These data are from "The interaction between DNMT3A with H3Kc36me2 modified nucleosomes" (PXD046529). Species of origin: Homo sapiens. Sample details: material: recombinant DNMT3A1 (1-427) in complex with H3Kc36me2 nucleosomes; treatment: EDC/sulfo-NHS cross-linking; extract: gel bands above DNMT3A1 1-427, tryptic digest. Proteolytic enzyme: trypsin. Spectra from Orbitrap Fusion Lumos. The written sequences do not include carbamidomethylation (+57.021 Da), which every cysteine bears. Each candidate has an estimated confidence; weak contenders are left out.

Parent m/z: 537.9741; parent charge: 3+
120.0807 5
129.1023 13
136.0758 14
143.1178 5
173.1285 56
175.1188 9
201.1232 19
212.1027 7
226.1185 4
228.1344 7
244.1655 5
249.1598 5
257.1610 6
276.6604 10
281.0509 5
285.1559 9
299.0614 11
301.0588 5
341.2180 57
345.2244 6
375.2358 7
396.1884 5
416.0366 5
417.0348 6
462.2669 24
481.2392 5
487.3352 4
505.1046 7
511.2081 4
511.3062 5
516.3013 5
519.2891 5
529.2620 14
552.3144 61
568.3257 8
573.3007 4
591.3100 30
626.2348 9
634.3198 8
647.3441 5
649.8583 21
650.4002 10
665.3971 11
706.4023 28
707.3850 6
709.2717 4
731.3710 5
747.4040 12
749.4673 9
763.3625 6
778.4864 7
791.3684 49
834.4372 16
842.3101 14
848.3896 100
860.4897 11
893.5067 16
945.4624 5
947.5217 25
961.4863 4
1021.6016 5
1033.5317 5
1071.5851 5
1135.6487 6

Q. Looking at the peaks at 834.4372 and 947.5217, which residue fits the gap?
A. The peaks are 113.0845 apart, matching leucine or isoleucine (L/I) with residue mass 113.0841.

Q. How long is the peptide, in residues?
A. The peptide has 14 residues.

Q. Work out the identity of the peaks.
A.
m/z 244.1655: y2 +PK
m/z 341.2180: y3 +P
m/z 228.1344: y4 2+ +N
m/z 552.3144: y5 +P
m/z 276.6604: y5 2+
m/z 665.3971: y6 +L
m/z 778.4864: y7 +L
m/z 893.5067: y8 +D
m/z 1021.6016: y9 +K
m/z 511.3062: y9 2+
m/z 1135.6487: y10 +N
m/z 568.3257: y10 2+
m/z 649.8583: y11 2+ +Y
m/z 706.4023: y12 2+ +I
m/z 201.1232: b2 +SL
m/z 591.3100: b5 +IYN
m/z 834.4372: b7 +KD
m/z 947.5217: b8 +L
m/z 129.1023: y1-H2O
m/z 573.3007: b5-H2O
m/z 173.1285: a2
m/z 212.1027: int. PN
m/z 519.2891: int. IYNK
m/z 136.0758: immonium Y

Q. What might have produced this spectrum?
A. SLIYNKDLLPNPPK (high)

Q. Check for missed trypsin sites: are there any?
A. 1 missed: after K6.